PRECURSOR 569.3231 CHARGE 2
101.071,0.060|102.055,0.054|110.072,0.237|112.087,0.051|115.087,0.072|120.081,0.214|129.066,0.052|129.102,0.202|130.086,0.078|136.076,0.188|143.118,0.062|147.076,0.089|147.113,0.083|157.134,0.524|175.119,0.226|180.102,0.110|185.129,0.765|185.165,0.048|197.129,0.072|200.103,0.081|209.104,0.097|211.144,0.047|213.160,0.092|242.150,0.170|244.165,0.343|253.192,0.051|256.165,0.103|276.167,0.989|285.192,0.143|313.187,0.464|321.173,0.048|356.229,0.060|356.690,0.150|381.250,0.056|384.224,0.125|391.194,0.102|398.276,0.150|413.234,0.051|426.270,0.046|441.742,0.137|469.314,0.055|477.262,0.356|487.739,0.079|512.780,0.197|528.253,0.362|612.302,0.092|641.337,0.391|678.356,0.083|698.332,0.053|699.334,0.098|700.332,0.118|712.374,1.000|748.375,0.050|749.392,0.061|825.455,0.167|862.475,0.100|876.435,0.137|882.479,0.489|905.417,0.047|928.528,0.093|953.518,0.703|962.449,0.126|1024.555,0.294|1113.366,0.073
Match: IAAGIALHDTR
Assignment confidence: almost certain
Chemical formula: C49H84N16O15
Share of listed intensity explained: 72%
Organism: Mycobacterium tuberculosis
Stretches of unproven order: none
Identified fragments: 175.119 (y1); 276.167 (y2); 391.194 (y3); 528.253 (y4); 641.337 (y5); 321.173 (y5^2); 712.374 (y6); 356.690 (y6^2); 825.455 (y7); 413.234 (y7^2); 882.479 (y8); 441.742 (y8^2); 953.518 (y9); 477.262 (y9^2); 1024.555 (y10); 512.780 (y10^2); 185.129 (b2); 256.165 (b3); 313.187 (b4); 426.270 (b5); 862.475 (b9); 157.134 (a2); 285.192 (a4); 398.276 (a5); 101.071 (AG-CO internal); 129.066 (AG internal); 200.103 (AAG internal); 242.150 (AGI internal); 110.072 (immonium H); 112.087 (immonium R-NH3)

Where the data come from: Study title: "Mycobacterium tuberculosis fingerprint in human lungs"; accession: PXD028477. The study's record names Homo sapiens and Mycobacterium tuberculosis H37Rv. Sample details: material: exhaled breath condensate; extract: total protein, trypsin digest. Digestion of the proteins employed trypsin. Measured on Q Exactive HF-X.